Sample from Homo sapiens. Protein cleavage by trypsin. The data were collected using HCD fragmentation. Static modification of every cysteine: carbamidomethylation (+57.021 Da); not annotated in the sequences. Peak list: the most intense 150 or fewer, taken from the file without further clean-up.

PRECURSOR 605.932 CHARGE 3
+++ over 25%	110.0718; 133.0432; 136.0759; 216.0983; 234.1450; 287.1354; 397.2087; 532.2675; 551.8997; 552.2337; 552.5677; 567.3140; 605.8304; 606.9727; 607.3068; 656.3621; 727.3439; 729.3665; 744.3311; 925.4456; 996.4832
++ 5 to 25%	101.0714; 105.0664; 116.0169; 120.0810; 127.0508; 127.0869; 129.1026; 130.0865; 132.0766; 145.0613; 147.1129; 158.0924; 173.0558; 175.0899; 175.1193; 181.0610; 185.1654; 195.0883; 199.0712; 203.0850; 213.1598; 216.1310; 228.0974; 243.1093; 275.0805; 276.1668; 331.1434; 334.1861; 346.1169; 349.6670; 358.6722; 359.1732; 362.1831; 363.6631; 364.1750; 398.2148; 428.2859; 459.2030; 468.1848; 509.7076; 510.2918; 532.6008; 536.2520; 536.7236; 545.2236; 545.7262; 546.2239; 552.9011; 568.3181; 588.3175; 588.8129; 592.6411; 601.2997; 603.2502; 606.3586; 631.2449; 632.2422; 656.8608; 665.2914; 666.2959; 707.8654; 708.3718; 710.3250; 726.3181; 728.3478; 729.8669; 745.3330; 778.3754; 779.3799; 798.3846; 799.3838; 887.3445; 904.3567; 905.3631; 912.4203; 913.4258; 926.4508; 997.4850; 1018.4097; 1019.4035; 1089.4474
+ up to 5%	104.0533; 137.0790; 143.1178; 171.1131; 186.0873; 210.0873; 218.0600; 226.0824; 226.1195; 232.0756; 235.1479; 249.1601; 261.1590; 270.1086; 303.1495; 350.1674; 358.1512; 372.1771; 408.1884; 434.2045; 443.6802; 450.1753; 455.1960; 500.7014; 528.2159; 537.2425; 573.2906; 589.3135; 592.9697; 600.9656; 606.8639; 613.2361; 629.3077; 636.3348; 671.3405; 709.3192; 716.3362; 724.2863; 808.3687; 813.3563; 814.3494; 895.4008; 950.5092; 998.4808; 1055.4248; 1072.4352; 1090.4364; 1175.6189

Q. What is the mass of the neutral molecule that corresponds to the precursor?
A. 1814.774 Da, found by subtracting 1.00728 from the m/z and multiplying the difference by 3.

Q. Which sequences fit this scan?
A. DGTGHYLCNACGLYSK
Assignment confidence: almost certain, 99%

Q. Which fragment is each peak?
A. imm. H (110.0718), y1-H2O (129.1026), y1-NH3 (130.0865), imm. C(cam) (133.0432), imm. Y (136.0759), imm. Y 13C (137.0790), a2 (145.0613), y1 (147.1129), b2 (173.0558), internal GTG (216.0983), y2-H2O (216.1310), y2 (234.1450), y2 13C (235.1479), internal CGL (331.1434), internal CNA (346.1169), internal GHY (358.1512), b7-H2O^2 (363.6631), y6^2 (364.1750), y3 (397.2087), y3 13C (398.2148), b8-H2O^2 (443.6802), b5-H2O (450.1753), internal LCNA (459.2030), b5 (468.1848), b9-H2O^2 (500.7014), b9^2 (509.7076), y4 (510.2918), y9-NH3^2 (528.2159), y9^2 (536.7236), b10^2 (545.2236), b10^2 13C (545.7262), b10^2 13C2 (546.2239), y5 (567.3140), y5 13C (568.3181), a6 (603.2502), b6-H2O (613.2361), b6 (631.2449), y6-NH3 (710.3250), a7 (716.3362), b7-H2O (726.3181), y6 (727.3439), y6 13C (728.3478), b7 (744.3311), b7 13C (745.3330), y7 (798.3846), y7 13C (799.3838), y14-H2O^2 (813.3563), y8-NH3 (895.4008), b8 (904.3567), b8 13C (905.3631), y8 (912.4203), y8 13C (913.4258), b9 (1018.4097), y9-NH3 (1055.4248), b10 (1089.4474)

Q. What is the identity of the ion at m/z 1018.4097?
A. m/z 1018.4097 is b9: the first 9 residues (DGTGHYLCN), charge 1+.

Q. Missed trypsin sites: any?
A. No missed sites.

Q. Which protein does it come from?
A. Transcription factor GATA-6 (GATA6, Q92908), residues 404 to 419.

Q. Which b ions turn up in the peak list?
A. b2, b5, b6, b7, b8, b9 and b10.